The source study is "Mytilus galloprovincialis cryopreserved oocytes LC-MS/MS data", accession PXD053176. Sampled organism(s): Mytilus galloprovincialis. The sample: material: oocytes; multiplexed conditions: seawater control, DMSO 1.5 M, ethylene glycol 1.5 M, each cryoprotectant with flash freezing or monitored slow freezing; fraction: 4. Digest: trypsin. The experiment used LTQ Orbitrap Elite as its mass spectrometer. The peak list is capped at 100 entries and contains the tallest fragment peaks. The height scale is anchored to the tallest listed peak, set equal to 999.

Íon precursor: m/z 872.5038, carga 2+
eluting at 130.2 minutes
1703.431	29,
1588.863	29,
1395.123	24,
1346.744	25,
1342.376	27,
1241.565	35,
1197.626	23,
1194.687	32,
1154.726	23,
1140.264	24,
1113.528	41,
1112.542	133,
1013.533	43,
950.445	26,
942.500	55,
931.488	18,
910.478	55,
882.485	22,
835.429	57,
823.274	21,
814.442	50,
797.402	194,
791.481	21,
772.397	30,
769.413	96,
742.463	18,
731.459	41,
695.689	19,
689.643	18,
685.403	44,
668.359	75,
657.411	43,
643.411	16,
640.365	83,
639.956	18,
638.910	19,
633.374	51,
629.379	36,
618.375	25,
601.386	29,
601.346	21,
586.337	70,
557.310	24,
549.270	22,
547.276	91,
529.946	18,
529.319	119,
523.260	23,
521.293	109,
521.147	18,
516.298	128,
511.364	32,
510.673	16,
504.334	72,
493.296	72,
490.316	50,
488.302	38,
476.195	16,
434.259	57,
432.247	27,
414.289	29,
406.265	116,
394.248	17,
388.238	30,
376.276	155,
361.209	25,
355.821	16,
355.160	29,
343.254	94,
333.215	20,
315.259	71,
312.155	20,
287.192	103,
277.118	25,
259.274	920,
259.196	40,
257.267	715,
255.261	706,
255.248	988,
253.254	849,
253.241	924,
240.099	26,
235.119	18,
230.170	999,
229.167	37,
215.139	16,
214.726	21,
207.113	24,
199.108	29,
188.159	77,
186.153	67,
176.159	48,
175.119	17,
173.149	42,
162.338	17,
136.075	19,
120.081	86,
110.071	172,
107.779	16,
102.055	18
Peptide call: (tmt)-LADGVEQALQNK(tmt) (prob. 90%)
Mods: a TMT 6/10/11-plex tag on the N-terminus and a TMT 6/10/11-plex tag on K12
Error: -0.1 ppm
Bond coverage: 11 of 11
Taxon: Mytilus galloprovincialis
Residues the ladder does not order: none
Ions assigned: {"imm(E)": 102.055, "intact tag": 230.170, "a1": 315.259, "b1": 343.254, "y1": 376.276, "b2": 414.289, "y2": 490.316, "y7-H2O^2": 521.293, "b3": 529.319, "b4": 586.337, "y3-NH3": 601.346, "y3": 618.375, "a5": 657.411, "b5": 685.403, "y4": 731.459, "b6": 814.442, "b7": 942.500, "b8": 1013.533}